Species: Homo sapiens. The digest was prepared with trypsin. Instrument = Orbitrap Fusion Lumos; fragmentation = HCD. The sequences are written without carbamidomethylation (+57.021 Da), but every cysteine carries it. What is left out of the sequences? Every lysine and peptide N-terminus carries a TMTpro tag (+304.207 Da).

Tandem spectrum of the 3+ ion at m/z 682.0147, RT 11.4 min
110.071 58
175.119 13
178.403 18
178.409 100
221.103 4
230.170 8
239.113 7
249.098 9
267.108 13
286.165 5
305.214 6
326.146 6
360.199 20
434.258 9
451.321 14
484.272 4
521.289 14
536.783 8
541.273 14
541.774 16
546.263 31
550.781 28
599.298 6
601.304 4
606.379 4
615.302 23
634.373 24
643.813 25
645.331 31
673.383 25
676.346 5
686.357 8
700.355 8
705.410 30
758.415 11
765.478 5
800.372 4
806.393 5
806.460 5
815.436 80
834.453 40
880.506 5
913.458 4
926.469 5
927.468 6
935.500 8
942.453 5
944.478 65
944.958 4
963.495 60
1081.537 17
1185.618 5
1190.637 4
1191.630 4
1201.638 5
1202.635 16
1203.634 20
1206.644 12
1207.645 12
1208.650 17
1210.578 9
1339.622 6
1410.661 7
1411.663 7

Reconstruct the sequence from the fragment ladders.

Neutral mass 2043.022 Da (precursor m/z 682.0147, 3+).

In the y series, reading runs from the C-terminus and begins at water plus a proton (19.018):
y1 175.119: +156.101 = R
y3 360.199: +185.080 = a mass that would fit A + N, or G + Q
y? 546.263: +186.064 = a mass that would fit W, or A + D, or E + G
y? 645.331: +99.068 = V
y? 758.415: +113.084 = L/I
y? 815.436: +57.021 = G
y? 944.478: +129.042 = E
y? 1081.537: +137.059 = H
y? 1210.578: +129.041 = E
y? 1339.622: +129.044 = E
y? 1410.661: +71.039 = A
Step from the last y ion to MH+: 633.37 = unidentified residues

Beginning at a proton (1.007), read the b ions from the N-terminus:
b1 434.258: +433.251 = E with the terminal +304.21
b2 521.289: +87.031 = S
b3 634.373: +113.084 = L/I
b4 705.410: +71.037 = A
b5 834.453: +129.043 = E
b6 963.495: +129.042 = E

The steps fix ESLAEEHEGLV{186.064}{185.080}R, where a mass stands for residues that they leave open. L stands for leucine or isoleucine, which have the same mass.

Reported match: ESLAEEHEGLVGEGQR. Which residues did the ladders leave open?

186.064 = GE (calculated 186.064)
185.080 = GQ (calculated 185.080)
Whole peptide: calculated 2043.019 Da, measured 2043.022.

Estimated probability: 99%
Ions assigned: 175.12 = y(1)+ | 360.20 = y(3)+ | 546.26 = y(5)+ | 645.33 = y(6)+ | 758.42 = y(7)+ | 815.44 = y(8)+ | 944.48 = y(9)+ | 1081.54 = y(10)+ | 541.27 = y(10)++ | 1210.58 = y(11)+ | 1339.62 = y(12)+ | 1410.66 = y(13)+ | 434.26 = b(1)+ | 521.29 = b(2)+ | 634.37 = b(3)+ | 705.41 = b(4)+ | 834.45 = b(5)+ | 963.50 = b(6)+ | 550.78 = b(7)++ | 615.30 = b(8)++ | 643.81 = b(9)++ | 700.36 = b(10)++ | 926.47 = y(9)-H2O+ | 541.77 = b(7)-H2O++ | 606.38 = a(3)+ | 806.46 = a(5)+ | 935.50 = a(6)+ | 239.11 = internal EH-CO | 249.10 = internal EH-H2O | 267.11 = internal EH | 110.07 = H immonium | 305.21 = cleaved tag | 927.47 = y(9)-H2O+ isotope | 1411.66 = y(13)+ isotope